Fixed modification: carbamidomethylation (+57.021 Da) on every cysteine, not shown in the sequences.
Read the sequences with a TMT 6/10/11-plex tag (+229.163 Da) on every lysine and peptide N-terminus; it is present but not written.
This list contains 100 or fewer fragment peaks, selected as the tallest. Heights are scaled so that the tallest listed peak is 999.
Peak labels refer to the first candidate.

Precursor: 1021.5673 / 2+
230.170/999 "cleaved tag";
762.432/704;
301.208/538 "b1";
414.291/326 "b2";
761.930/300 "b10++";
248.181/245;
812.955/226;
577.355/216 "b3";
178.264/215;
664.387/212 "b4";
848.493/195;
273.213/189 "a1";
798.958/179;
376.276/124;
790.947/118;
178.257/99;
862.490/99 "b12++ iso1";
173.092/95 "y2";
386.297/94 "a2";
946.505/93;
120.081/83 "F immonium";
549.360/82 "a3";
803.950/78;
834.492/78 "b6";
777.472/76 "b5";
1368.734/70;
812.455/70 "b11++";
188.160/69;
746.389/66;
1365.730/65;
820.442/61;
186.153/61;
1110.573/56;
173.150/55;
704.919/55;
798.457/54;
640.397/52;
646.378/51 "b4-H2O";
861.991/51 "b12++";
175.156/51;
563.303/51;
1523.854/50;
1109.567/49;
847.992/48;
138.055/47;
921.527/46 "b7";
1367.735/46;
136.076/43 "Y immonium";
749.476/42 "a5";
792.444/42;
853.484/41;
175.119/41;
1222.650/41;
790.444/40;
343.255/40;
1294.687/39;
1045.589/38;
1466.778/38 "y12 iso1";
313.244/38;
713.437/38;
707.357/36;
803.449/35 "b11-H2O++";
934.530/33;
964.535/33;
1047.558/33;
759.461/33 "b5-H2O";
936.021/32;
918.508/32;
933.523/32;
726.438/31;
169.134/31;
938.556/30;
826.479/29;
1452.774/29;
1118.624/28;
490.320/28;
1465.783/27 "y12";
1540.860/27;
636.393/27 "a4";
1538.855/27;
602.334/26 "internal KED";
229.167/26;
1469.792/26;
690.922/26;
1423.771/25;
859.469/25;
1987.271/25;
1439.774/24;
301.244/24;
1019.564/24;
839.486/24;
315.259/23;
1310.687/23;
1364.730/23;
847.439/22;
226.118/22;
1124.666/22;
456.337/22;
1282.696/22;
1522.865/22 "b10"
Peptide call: ALYSLGSKEDTVFGP
Estimated confidence: secure
Modified residues: only the fixed ones | Monoisotopic mass: 2041.1138 Da | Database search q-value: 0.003 | Precursor neutral mass: 2041.120 Da

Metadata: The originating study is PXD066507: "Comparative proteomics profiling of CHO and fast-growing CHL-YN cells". Material from Cricetulus griseus was analysed. enzyme=trypsin. For these measurements the instrument was Orbitrap Fusion Lumos and fragmentation was done by HCD.